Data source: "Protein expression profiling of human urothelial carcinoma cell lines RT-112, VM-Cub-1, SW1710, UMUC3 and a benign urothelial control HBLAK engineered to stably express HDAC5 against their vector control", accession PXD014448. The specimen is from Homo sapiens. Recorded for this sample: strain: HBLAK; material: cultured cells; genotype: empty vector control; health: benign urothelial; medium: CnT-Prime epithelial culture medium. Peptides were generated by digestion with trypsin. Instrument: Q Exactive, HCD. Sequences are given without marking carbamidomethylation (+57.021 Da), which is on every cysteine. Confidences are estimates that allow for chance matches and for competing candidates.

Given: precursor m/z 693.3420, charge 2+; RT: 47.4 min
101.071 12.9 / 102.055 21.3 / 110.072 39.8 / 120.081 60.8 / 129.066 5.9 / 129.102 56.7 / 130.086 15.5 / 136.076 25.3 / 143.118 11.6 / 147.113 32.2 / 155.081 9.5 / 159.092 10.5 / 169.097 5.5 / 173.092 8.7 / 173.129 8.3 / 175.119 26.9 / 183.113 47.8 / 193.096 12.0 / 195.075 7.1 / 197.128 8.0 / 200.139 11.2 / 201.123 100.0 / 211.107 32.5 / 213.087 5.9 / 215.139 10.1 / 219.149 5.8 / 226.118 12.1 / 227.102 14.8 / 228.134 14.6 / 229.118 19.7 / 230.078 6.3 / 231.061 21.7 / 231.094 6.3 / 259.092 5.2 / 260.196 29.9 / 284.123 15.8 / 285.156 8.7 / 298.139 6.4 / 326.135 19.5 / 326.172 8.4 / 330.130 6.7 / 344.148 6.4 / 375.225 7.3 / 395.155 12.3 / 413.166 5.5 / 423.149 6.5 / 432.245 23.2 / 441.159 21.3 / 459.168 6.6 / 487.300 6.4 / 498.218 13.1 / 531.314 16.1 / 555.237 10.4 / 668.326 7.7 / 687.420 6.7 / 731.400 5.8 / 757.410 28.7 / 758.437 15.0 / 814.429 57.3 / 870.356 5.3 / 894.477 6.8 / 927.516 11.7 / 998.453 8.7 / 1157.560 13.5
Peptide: EVDDLGPEVGDIK (confidence 99%)
Elemental formula: C59H96N14O24
Mass error: -2.0 ppm
Intensity explained: 56%
Backbone bonds with an ion: 10 of 12
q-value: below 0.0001
From protein: ATP-dependent RNA helicase DHX15 (DHX15, O43143)
Organism: Homo sapiens
Measured neutral mass: 1384.669 Da
Stretches of unproven order: E1-V2, P7-E8
Peak assignments: {"201.123": "a2", "814.429": "y8", "129.102": "y1-H2O", "211.107": "b2-H2O", "147.113": "y1", "260.196": "y2", "757.410": "y7", "432.245": "y4", "231.061": "int(DD)", "441.159": "b4-H2O", "102.055": "a1", "229.118": "b2", "326.135": "b3-H2O", "531.314": "y5", "284.123": "int(GPE)", "130.086": "y1-NH3", "227.102": "int(PE)", "1157.560": "y11", "498.218": "int(PEVGD)", "927.516": "y9", "155.081": "int(GP)", "326.172": "int(PEV)", "375.225": "y3", "330.130": "int(VDD)", "459.168": "b4", "344.148": "b3"}